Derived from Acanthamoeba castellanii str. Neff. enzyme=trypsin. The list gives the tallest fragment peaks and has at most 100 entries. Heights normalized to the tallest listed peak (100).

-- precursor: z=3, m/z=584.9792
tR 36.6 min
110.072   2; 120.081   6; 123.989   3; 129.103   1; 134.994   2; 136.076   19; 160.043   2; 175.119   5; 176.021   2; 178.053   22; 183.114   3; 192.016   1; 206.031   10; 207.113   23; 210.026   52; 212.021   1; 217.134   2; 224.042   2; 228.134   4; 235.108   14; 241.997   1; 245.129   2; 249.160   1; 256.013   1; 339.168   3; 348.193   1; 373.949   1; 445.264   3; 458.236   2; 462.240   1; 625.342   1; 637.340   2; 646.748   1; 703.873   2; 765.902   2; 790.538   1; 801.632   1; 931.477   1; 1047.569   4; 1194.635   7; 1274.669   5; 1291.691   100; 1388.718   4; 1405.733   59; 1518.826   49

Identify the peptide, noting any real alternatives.
AYINPFVNFLEGGRR [99%]

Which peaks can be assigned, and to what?
Imm-F 120.081; Imm-Y 136.076; y1+ 175.119; a2+ 207.113; internal PF-CO 217.134; internal IN 228.134; b2+ 235.108; internal PF 245.129; b3+ 348.193; y4+ 445.264; b4+ 462.240; y11-H2O++ 637.340; y8-NH3+ 931.477; y9+ 1047.569; y10+ 1194.635; y11-NH3+ 1274.669; y11+ 1291.691; y12-NH3+ 1388.718; y12+ 1405.733; y13+ 1518.826

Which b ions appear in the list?
b2, b3 and b4.

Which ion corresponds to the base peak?
m/z 1291.691 corresponds to y11+, i.e. the last 11 residues (PFVNFLEGGRR), charge 1+.